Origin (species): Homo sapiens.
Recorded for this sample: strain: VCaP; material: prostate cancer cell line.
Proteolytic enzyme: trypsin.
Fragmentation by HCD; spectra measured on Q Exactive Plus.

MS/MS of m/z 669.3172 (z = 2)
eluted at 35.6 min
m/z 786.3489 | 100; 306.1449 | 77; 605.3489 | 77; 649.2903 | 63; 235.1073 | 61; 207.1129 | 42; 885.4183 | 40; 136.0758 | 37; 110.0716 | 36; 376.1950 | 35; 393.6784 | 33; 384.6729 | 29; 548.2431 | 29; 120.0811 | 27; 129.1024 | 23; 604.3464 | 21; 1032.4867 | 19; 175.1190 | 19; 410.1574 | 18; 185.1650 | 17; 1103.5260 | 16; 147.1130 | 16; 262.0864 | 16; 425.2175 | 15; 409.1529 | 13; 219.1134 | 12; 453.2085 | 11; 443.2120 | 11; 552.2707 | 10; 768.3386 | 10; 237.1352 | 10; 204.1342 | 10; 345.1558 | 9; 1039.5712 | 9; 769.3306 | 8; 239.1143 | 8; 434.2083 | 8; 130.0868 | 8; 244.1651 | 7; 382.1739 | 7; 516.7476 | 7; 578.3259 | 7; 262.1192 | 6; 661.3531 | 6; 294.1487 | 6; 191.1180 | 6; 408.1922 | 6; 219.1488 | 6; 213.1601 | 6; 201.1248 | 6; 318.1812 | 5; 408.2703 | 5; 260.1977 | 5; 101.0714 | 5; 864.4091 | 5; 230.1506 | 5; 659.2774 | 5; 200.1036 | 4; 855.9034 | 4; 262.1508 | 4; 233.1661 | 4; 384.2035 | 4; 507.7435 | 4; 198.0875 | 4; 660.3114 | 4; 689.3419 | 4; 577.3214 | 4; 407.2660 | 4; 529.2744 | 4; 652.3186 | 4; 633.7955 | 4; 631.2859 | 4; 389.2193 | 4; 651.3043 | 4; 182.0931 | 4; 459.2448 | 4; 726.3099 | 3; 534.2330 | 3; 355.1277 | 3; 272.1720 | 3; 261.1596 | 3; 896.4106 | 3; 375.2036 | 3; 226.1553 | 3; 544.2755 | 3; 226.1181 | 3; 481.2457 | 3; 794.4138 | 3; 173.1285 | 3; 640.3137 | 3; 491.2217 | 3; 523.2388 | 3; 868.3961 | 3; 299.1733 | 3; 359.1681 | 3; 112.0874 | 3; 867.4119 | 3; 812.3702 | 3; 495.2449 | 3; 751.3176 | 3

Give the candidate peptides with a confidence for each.
#1 AYAFVHTGDNSR | 99%

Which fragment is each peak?
786.35 y7, 306.14 b3, 649.29 y6, 235.11 b2, 207.11 a2, 885.42 y8, 136.08 immonium Y, 110.07 immonium H, 376.20 y3, 393.68 y7++, 384.67 y7-H2O++, 548.24 y5, 120.08 immonium F, 1032.49 y9, 175.12 y1, 1103.53 y10, 425.22 a4, 219.11 AF internal, 453.21 b4, 443.21 y8++, 768.34 y7-H2O, 237.14 VH internal, 239.11 HT internal, 434.21 y8-H2O++, 382.17 YAF internal, 516.75 y9++, 191.12 AF-CO internal, 318.18 AFV internal, 262.15 y2, 384.20 FVH internal, 507.74 y9-H2O++, 660.31 parent-H2O++, 689.34 b6, 633.80 y11++, 631.29 y6-H2O, 481.25 YAFV internal, 491.22 y4, 868.40 y8-NH3, 359.17 y3-NH3, 112.09 immonium R-NH3, 867.41 y8-H2O

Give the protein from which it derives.
Anaphase-promoting complex subunit 7 (ANAPC7, Q9UJX3), residues 208 to 219.

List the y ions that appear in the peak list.
y1, y2, y3, y4, y5, y6, y7, y8, y9, y10 and y11.

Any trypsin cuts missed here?
Count: 0.